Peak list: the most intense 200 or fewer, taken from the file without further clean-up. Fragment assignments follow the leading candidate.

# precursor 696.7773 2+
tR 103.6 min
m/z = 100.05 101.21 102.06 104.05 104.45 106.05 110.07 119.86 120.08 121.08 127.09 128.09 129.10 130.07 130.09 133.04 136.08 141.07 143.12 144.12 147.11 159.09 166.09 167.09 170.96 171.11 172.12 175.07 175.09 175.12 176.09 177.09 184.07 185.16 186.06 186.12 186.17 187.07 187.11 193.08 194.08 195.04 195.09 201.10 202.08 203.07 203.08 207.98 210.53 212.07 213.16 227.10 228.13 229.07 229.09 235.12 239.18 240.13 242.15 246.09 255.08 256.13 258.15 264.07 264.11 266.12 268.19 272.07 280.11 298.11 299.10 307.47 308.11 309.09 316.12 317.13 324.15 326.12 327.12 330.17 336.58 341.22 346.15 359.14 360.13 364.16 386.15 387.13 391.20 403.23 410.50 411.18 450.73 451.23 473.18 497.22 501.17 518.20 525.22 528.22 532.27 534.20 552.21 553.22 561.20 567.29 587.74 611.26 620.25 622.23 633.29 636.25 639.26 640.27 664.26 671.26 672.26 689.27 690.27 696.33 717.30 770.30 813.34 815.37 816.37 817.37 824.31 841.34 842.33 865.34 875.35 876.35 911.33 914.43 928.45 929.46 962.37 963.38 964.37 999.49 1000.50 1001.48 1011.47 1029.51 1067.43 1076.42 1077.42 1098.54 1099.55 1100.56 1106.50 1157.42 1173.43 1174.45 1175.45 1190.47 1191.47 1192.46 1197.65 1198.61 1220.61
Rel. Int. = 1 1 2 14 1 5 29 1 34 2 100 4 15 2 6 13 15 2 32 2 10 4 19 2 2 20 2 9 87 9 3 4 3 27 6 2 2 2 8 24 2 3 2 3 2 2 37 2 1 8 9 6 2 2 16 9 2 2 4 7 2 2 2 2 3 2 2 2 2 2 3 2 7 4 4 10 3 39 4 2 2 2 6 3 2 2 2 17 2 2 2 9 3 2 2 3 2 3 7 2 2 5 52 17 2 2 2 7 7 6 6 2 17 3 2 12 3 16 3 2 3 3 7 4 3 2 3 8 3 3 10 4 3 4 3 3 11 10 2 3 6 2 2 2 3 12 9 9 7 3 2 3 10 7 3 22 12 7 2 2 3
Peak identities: 102.06 (immonium E), 104.05 (immonium M), 110.07 (immonium H), 120.08 (immonium F), 121.08 (immonium F M+1), 133.04 (immonium C(cam)), 159.09 (immonium W), 166.09 (y1), 167.09 (y1 M+1), 175.09 (a2), 176.09 (a2 M+1), 184.07 (int(NS-H2O)), 201.10 (int(NN-CO)), 202.08 (int(NS)), 203.08 (b2), 227.10 (int(PE)), 229.09 (int(NN)), 235.12 (int(HP)), 246.09 (int(MN)), 298.11 (int(NNS-H2O)), 308.11 (y2-H2O), 316.12 (int(NNS)), 317.13 (b3), 324.15 (int(WH)), 326.12 (y2), 327.12 (y2 M+1), 346.15 (int(HPE-H2O)), 360.13 (int(MNN)), 364.16 (int(HPE)), 387.13 (int(PEC(cam))), 411.18 (int(SWH)), 518.20 (b5), 525.22 (b9-H2O(2+)), 534.20 (y4-H2O), 552.21 (y4), 553.22 (y4 M+1), 671.26 (y5-H2O), 672.26 (y5-H2O M+1), 689.27 (y5), 690.27 (y5 M+1), 813.34 (a7), 824.31 (b7-NH3), 841.34 (b7), 875.35 (y6), 876.35 (y6 M+1), 962.37 (y7), 963.38 (y7 M+1), 964.37 (y7 M+2), 1067.43 (b9), 1076.42 (y8), 1190.47 (y9), 1191.47 (y9 M+1)
Top hit: AMNNSWHPEC(cam)F (confidence 0.99)
Mods: carbamidomethylation on C10 | Formula: C60H81N17O18S2 | Organism: Homo sapiens | Residues whose order the peaks leave open: A1-M2, P8-E9

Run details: Derived from Homo sapiens. Sample conditions: material: peripheral blood mononuclear cell nuclear extract; treatment: none (nuclear proteome); extract: nuclear extract, FASP digest; method: label-free, SAX fractionation; fraction: SAX pH 5. Spectra were acquired by HCD fragmentation.